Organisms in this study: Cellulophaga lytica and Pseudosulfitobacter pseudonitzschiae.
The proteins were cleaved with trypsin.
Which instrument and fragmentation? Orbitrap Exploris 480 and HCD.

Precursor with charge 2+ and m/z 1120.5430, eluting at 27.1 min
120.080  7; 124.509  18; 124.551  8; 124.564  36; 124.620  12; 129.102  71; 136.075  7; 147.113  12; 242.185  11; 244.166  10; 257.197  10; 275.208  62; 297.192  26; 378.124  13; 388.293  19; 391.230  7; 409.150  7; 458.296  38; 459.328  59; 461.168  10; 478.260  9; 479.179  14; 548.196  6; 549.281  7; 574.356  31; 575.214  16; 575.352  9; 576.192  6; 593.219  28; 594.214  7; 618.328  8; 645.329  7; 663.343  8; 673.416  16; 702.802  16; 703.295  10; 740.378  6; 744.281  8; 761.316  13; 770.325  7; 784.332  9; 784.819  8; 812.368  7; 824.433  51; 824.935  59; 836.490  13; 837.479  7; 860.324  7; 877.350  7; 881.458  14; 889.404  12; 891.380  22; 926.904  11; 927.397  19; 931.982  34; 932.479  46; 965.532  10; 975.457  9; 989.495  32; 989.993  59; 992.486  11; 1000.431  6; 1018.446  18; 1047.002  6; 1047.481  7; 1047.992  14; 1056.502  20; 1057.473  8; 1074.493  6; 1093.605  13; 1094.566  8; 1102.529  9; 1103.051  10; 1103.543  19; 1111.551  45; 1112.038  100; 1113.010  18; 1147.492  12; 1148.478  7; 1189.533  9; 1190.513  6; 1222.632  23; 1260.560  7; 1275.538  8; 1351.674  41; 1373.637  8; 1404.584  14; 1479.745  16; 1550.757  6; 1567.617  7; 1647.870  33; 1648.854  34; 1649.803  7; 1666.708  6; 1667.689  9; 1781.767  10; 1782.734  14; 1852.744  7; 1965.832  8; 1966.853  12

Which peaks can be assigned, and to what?
precursor-NH3^2	1112.038
y1-H2O	129.102
y2	275.208
y14^2 iso1	824.935
y4	459.328
y17^2 iso1	989.993
y14^2	824.433
y16^2 iso1	932.479
precursor-H2O^2	1111.551
y11	1351.674
y16^2	931.982
y14	1647.870
y17^2	989.495
y5	574.356
b5	593.219
int PAK	297.192
y10	1222.632
b15^2	891.380
y3	388.293
b9	1018.446
b5-H2O	575.214
y12	1479.745
b12^2	702.802
y6	673.416
b12	1404.584
y15^2	881.458
b4	479.179
b18^2 iso1	1047.992
b3	378.124
y7	836.490
y9	1093.605
b7	761.316
y1	147.113
b8	889.404
b10	1147.492
b16^2	926.904
int IK	242.185
b4-H2O	461.168
b15	1781.767
y8	965.532
y2-H2O	257.197
b13^2	784.332
b7-NH3	744.281
b11	1275.538
immonium F	120.080
immonium Y	136.075
b18^2	1047.481
y12^2	740.378
b9-H2O	1000.431
y18^2	1047.002
b14	1666.708
b5-NH3	576.192

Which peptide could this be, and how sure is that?
1) FDDTNPAKEEQEYVDAIKK - almost certain, 99%